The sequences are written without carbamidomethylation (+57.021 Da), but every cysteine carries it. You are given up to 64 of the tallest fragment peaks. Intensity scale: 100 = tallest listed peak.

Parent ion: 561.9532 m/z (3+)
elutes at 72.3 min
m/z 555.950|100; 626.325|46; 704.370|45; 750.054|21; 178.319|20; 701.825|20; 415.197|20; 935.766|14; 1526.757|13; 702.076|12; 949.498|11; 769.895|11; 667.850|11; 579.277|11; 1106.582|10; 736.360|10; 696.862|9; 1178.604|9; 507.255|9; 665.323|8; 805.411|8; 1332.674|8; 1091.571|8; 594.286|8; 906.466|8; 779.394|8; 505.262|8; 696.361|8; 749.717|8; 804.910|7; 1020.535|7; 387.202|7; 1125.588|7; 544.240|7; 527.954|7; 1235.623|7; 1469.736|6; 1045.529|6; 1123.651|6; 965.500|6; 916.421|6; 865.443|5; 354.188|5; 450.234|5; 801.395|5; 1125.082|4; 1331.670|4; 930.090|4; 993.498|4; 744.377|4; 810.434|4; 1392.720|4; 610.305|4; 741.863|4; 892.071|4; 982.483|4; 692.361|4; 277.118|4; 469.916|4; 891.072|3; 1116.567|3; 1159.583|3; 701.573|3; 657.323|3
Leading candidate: EFGVELSAVAASGPHGR, 0.99
Chemical formula: C73H114N22O24
Theoretical neutral mass: 1682.8376 Da
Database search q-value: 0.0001
Order not shown by the fragments: A8-V9
Identified fragments:
277.118	b2
354.188	z3+1
415.197	b4-18
450.234	c4
469.916	y15^3+
505.262	y11^2+
507.255	z5
544.240	b5-18
555.950	prec-18^3+
579.277	c5
594.286	z6
610.305	y6
626.325	y13^2+
657.323	b6-18
665.323	z7
667.850	z14^2+
692.361	c6
696.361	z15^2+
696.862	z15^2+ 13C
704.370	y15^2+
736.360	z8
769.895	z16^2+
779.394	c7
906.466	z10
949.498	c9
993.498	z11
1020.535	c10
1091.571	c11
1106.582	z12
1178.604	c12
1235.623	c13
1331.670	c14-1
1332.674	c14
1392.720	z15+1
1469.736	c15
1526.757	c16

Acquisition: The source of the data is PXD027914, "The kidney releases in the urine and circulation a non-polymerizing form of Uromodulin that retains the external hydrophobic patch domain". Sample conditions: organism: Homo sapiens; method: Orbitrap Fusion Lumos, trypsin digest, EThcD. enzyme=trypsin. Fragmentation method: EThcD.